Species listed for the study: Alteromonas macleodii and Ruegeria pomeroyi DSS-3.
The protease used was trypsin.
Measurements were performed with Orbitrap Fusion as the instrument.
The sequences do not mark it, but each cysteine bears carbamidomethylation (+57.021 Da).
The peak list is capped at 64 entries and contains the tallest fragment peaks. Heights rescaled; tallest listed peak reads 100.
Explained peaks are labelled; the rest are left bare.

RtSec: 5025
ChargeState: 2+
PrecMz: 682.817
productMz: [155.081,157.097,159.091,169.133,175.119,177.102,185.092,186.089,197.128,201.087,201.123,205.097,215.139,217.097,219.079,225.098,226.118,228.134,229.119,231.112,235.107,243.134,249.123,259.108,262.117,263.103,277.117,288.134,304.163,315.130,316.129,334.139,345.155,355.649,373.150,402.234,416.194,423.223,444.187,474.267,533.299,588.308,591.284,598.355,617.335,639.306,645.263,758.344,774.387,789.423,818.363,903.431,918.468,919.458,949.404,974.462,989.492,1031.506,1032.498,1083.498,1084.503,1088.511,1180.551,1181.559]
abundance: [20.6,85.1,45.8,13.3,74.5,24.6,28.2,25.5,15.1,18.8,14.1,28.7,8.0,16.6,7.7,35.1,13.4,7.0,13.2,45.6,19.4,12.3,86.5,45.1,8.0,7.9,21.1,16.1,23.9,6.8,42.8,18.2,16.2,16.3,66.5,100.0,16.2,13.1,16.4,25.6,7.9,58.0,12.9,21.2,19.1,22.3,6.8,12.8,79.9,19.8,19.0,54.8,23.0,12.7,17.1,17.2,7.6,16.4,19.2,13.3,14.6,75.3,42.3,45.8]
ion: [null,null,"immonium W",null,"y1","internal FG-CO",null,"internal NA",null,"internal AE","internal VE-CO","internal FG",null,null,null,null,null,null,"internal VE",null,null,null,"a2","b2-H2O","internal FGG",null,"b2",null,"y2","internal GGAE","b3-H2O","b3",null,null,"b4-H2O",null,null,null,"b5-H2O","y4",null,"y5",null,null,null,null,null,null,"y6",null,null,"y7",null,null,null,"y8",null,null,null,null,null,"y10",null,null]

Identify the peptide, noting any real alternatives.
1. EFGGAEWNAVER (confidence 99%)